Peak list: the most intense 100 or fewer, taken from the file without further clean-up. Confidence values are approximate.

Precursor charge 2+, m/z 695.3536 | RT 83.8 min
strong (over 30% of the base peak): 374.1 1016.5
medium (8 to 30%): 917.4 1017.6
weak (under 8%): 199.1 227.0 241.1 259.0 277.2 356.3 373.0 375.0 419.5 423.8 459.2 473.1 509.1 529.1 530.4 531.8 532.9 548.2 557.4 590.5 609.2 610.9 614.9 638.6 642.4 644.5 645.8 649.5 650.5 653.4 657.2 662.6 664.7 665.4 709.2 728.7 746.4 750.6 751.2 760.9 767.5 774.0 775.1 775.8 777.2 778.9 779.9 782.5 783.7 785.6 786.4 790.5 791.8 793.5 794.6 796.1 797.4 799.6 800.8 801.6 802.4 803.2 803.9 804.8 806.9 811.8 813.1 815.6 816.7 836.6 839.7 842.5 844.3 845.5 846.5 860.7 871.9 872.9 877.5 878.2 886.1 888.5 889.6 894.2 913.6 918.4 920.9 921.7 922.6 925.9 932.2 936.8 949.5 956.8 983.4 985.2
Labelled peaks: y2-H2O = 259.0 | y3 = 374.1 | y3 iso1 = 375.0 | b4-NH3 = 459.2 | y4 = 473.1 | b8 = 846.5 | b9 = 917.4 | b9 iso1 = 918.4 | b10 = 1016.5 | b10 iso1 = 1017.6
Proposed peptides: {"RFTAADLAAVPEE": "near certain, 99%"}
Elemental formula: C61H96N16O21
Calculated mass: 1388.6936 Da
Precursor neutral mass: 1388.693 Da
Residues the ladder does not order: R1-A8, P11-E13

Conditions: The sample material stems from Schizosaccharomyces pombe OY26. The sample: strain: oy26; material: whole cell lysate; extract: in-gel digest with GluC. Protease: Glu-C. Acquired on LTQ Orbitrap Elite with CID. The fragment scans are low resolution (about ±0.5 m/z).